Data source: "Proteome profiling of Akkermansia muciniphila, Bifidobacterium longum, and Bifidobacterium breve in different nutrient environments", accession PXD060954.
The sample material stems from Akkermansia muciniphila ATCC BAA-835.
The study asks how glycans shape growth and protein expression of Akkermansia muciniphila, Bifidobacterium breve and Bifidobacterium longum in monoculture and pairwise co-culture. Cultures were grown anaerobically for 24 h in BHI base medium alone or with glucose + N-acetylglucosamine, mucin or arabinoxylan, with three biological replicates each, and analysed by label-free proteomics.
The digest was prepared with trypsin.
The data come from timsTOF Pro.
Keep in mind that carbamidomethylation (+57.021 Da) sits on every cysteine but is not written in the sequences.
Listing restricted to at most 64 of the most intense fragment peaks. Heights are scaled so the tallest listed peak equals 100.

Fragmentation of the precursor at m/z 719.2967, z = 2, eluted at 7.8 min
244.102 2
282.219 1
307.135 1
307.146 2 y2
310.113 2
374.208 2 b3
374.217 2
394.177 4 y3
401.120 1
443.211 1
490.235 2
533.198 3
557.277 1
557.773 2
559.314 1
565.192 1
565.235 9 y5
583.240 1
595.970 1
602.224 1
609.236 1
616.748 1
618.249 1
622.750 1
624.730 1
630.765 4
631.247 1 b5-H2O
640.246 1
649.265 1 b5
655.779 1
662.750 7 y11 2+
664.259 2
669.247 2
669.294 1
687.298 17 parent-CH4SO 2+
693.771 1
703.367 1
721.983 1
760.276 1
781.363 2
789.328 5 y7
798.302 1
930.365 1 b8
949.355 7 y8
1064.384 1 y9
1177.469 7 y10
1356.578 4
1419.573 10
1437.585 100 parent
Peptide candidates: {"IM(+15.99)IDCSHGNSCK": 0.99}
Mods: oxidation on M2 | Mass error: -4.0 ppm